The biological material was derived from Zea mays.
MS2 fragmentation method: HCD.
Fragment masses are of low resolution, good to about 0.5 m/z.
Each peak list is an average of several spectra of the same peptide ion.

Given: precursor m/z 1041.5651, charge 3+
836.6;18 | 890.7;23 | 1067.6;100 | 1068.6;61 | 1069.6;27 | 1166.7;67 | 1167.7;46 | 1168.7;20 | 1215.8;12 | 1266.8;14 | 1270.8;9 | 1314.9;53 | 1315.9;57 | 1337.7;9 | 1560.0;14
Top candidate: VAGGLLLEHPLTLPFVEAVVGSSDSVMGLSK
Certainty: about even, 60%
Other possibilities: none in contention
Peaks accounted for: 836.6 [y(8)] | 1067.6 [y(11)] | 1166.7 [y(12)] | 890.7 [b(9)] | 1314.9 [b(13)] | 1068.6 [y(11) isotope] | 1167.7 [y(12) isotope]